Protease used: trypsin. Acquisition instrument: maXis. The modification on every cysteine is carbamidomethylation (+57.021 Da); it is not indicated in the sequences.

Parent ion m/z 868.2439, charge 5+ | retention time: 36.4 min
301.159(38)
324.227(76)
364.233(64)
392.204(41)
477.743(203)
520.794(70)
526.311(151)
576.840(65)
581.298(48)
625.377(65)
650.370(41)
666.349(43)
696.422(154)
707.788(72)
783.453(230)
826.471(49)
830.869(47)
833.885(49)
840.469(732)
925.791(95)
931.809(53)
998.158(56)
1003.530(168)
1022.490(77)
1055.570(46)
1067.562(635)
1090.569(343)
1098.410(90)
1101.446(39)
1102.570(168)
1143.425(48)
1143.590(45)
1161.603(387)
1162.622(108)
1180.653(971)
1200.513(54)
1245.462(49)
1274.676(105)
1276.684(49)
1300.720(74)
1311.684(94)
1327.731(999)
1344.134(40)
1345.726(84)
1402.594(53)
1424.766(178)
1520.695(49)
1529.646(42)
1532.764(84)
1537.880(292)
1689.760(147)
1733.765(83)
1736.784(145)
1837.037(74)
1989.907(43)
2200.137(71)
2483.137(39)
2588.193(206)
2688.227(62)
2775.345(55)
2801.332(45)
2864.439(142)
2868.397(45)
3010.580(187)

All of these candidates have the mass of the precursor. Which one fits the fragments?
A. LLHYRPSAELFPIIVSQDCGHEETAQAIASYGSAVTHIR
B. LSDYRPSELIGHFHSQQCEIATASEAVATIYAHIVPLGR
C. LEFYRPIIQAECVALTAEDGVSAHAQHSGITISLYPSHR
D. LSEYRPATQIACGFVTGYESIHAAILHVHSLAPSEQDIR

Choose A, LLHYRPSAELFPIIVSQDCGHEETAQAIASYGSAVTHIR. b and y ions matched: 23 for A, 0 for B, 0 for C and 0 for D.

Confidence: 99%
Assignments: y4 = 526.311; y5 = 625.377; y6 = 696.422; y7 = 783.453; y8 = 840.469; y9 = 1003.530; y10 = 1090.569; y11 = 1161.603; y11^2 = 581.298; y12 = 1274.676; y13 = 1345.726; y24 = 2588.193; y25^2 = 1344.134; b3 = 364.233; b9 = 1067.562; b10 = 1180.653; b11 = 1327.731; b12 = 1424.766; b13 = 1537.880; b16 = 1837.037; b24^3 = 931.809; b25 = 2864.439; b26^3 = 998.158; y11-H2O = 1143.590; y23-H2O = 2483.137; b10-H2O = 1162.622; b24-H2O = 2775.345; internal-PII = 324.227